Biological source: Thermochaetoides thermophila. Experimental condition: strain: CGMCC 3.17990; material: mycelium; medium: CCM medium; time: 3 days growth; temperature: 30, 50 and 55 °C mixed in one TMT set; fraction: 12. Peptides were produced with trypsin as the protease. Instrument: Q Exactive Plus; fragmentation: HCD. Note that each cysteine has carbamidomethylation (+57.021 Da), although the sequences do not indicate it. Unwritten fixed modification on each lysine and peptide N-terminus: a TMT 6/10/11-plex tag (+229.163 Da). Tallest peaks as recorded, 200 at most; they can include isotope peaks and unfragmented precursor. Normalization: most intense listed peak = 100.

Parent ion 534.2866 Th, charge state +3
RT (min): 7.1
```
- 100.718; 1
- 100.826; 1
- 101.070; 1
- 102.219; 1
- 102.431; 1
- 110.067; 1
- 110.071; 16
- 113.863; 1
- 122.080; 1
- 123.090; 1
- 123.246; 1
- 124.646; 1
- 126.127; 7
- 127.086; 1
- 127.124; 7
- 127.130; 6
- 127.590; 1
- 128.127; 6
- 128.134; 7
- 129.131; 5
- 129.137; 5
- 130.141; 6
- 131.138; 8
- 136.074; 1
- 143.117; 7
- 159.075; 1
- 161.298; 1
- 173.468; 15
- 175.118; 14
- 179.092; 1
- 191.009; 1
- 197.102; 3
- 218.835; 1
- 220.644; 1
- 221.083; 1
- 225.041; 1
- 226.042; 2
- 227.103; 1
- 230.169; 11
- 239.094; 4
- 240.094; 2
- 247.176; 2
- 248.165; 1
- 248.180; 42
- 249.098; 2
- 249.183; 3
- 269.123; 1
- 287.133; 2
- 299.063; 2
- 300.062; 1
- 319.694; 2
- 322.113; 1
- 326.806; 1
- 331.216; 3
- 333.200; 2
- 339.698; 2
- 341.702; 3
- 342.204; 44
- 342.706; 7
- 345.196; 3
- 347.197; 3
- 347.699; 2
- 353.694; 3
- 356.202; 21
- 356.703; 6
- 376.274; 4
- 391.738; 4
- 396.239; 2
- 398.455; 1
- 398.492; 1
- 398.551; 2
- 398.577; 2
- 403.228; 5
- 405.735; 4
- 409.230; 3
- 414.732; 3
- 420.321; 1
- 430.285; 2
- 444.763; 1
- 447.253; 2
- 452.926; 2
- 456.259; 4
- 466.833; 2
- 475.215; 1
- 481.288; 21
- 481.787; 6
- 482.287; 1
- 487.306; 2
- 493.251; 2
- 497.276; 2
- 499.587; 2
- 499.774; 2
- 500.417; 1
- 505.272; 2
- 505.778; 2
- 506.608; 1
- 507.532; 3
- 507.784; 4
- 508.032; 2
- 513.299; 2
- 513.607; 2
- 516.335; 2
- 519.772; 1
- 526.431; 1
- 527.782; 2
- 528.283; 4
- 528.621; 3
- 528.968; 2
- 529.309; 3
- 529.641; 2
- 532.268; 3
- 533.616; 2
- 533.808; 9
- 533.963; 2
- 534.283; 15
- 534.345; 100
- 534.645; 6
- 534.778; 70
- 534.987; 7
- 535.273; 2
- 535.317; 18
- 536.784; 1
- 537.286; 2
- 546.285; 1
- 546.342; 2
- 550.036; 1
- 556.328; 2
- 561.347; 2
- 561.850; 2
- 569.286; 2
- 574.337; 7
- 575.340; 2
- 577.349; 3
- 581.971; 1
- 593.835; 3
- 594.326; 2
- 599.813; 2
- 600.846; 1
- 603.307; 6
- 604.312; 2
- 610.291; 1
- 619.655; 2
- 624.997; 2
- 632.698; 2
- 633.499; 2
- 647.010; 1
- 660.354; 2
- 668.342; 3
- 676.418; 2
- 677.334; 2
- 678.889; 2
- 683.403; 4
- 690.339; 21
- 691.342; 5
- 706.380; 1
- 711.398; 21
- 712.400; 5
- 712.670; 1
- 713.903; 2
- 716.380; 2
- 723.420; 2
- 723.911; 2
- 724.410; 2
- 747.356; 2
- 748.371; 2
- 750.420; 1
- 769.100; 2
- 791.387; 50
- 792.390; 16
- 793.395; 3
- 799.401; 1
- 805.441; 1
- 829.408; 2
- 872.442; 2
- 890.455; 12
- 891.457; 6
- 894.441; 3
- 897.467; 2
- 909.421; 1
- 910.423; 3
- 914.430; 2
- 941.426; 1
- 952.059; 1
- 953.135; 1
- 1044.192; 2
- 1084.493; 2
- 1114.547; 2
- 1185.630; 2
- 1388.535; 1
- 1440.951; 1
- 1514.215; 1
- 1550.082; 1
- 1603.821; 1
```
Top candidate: not identified